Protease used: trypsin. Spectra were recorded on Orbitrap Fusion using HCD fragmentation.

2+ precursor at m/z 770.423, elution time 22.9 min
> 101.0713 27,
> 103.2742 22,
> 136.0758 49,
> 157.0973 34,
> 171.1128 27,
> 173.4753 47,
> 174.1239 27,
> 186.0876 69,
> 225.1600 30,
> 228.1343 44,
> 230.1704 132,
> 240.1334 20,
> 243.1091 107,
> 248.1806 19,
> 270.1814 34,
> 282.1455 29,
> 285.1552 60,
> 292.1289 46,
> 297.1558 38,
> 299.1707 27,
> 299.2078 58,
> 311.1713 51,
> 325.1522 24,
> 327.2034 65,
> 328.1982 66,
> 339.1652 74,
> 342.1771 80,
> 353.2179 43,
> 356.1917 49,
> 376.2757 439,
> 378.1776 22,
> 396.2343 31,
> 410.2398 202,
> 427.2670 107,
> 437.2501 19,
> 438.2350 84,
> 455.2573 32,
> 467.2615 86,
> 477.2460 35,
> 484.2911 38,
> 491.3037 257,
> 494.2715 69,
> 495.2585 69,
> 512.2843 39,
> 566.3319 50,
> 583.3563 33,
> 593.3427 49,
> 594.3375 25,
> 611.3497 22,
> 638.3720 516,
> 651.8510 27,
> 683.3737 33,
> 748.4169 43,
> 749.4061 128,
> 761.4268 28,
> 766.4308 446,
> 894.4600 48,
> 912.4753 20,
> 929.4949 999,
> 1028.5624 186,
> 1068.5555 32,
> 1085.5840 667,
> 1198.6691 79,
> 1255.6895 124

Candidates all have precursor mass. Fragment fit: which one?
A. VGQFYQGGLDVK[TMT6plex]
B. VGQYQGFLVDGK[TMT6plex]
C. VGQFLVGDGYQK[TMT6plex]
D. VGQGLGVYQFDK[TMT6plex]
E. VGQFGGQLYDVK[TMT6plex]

The answer is VGQGLGVYQFDK[TMT6plex], option D. The number of matched b and y ions is 4 for A, 4 for B, 4 for C, 15 for D and 4 for E.

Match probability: 99%
Annotated peaks: imm Q at 101.0713, imm Y at 136.0758, b2 at 157.0973, GL internal at 171.1128, GQ internal at 186.0876, GLG internal at 228.1343, intact tag at 230.1704, GQG internal at 243.1091, LGV internal at 270.1814, b3 at 285.1552, YQ internal at 292.1289, QGL internal at 299.1707, b4-NH3 at 325.1522, GLGV internal at 327.2034, b4 at 342.1771, GQGL internal at 356.1917, y1 at 376.2757, a5 at 427.2670, b5-H2O at 437.2501, b5-NH3 at 438.2350, b5 at 455.2573, a6 at 484.2911, y2 at 491.3037, b6-H2O at 494.2715, b6-NH3 at 495.2585, b6 at 512.2843, a7 at 583.3563, b7-H2O at 593.3427, b7 at 611.3497, y3 at 638.3720, y10-H2O²⁺ at 683.3737, y4-H2O at 748.4169, y4-NH3 at 749.4061, y4 at 766.4308, y5-NH3 at 912.4753, y5 at 929.4949, y6 at 1028.5624, y7-NH3 at 1068.5555, y7 at 1085.5840, y8 at 1198.6691, y9 at 1255.6895